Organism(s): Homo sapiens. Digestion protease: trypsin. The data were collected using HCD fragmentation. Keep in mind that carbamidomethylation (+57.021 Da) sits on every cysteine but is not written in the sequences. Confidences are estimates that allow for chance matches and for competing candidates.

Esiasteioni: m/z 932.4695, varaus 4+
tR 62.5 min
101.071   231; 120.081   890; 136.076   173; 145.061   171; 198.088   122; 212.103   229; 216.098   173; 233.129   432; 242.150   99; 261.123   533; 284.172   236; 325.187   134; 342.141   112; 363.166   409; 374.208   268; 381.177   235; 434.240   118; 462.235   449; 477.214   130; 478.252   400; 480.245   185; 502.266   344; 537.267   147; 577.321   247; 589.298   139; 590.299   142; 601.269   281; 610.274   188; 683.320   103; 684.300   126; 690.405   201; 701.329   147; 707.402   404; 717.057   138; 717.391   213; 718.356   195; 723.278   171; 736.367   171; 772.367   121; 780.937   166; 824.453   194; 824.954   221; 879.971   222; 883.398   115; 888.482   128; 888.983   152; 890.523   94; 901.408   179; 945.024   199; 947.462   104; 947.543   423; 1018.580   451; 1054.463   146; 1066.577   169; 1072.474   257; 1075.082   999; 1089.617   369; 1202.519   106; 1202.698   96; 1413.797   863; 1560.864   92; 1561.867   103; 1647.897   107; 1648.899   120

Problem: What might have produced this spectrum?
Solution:
1. QPATVGM[Oxidation]AEGNFSGSQPYLQSFPNLAAGSLLVGHHK (firm)

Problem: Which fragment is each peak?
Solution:
284.172 y_2
478.252 y_4
577.321 y_5
690.405 y_6
890.523 y_8
947.543 y_9
1018.580 y_10
1089.617 y_11
1202.698 y_12
1413.797 y_14
707.402 y_14^2
1560.864 y_15
780.937 y_15^2
1647.897 y_16
824.453 y_16^2
888.482 y_17^2
945.024 y_18^2
1075.082 y_20^2
717.057 y_20^3
701.329 b_7
772.367 b_8
901.408 b_9
1072.474 b_11
879.971 y_17-17^2
1066.577 y_20-17^2
381.177 b_4-17
480.245 b_5-17
537.267 b_6-17
683.320 b_7-18
684.300 b_7-17
883.398 b_9-18
1054.463 b_11-18
1202.519 b_12-17
101.071 a_1
145.061 int SG
198.088 int SQ-18
212.103 int PN
216.098 int SQ
233.129 int PY-28
242.150 int LQ
261.123 int PY
325.187 int PNL
363.166 int QSF
374.208 int PYL
502.266 int QPYL
589.298 int PYLQS
736.367 int PYLQSF
120.081 Imm-F
136.076 Imm-Y
717.391 y_20^3 M+1
824.954 y_16^2 M+1
888.983 y_17^2 M+1
1561.867 y_15 M+1
1648.899 y_16 M+1